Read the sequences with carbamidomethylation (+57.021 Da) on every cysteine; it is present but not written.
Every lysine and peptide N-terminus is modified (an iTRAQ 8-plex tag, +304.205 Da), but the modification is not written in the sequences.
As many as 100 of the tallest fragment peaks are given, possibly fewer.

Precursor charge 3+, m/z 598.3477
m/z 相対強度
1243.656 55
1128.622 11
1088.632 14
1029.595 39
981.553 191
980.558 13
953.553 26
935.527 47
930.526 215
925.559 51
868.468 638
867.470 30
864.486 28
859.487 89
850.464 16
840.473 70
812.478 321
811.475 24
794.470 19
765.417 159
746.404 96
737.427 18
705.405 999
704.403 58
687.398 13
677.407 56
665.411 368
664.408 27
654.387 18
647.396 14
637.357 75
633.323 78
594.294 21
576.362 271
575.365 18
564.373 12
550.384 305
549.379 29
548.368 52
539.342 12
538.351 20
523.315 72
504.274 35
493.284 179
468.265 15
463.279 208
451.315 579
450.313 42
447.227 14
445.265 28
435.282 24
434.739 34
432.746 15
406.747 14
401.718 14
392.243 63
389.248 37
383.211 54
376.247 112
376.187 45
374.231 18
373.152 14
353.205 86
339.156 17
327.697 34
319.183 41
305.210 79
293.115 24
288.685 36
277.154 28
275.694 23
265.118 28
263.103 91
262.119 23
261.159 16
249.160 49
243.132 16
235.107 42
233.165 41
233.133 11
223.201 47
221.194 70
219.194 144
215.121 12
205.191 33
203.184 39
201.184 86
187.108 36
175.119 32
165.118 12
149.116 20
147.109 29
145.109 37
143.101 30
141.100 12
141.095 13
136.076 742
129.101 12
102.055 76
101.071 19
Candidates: {"SAIEYLFN[Deamidated]VK": 0.99}
PTMs: deamidation on N8; Formula: C70[13C]14H133N17[15N]2O23; Monoisotopic mass: 1792.0232 Da; Explained intensity: 67%; From protein: Large ribosomal subunit protein uL23c (rpl23, A0T0I0); Location: 48-57; Precursor neutral mass: 1792.021 Da; Residues the ladder does not order: none
Ions assigned: 102.055 = imm(E), 136.076 = imm(Y), 233.165 = int. LF-CO, 235.107 = int. FN[Deamidated]-CO, 243.132 = int. IE, 249.160 = int. YL-CO, 261.159 = int. LF, 263.103 = int. FN[Deamidated], 275.694 = y2^2, 277.154 = int. YL, 305.210 = whole tag, 376.187 = int. LFN[Deamidated], 392.243 = b1, 406.747 = y4^2, 435.282 = a2, 445.265 = b2-H2O, 451.315 = y1, 463.279 = b2, 548.368 = a3, 550.384 = y2, 576.362 = b3, 647.396 = y3-H2O, 665.411 = y3, 677.407 = a4, 687.398 = b4-H2O, 705.405 = b4, 794.470 = y4-H2O, 812.478 = y4, 840.473 = a5, 850.464 = b5-H2O, 868.468 = b5, 925.559 = y5, 953.553 = a6, 981.553 = b6, 1088.632 = y6, 1128.622 = b7, 1243.656 = b8

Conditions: Sample from Phaeodactylum tricornutum. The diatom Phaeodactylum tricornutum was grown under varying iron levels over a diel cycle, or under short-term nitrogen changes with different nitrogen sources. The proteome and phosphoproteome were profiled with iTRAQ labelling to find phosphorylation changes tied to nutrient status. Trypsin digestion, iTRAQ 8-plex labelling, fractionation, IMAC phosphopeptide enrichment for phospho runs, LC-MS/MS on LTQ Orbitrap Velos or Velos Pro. The sample: material: cells. Cleaved with trypsin. The instrument was LTQ Orbitrap Velos.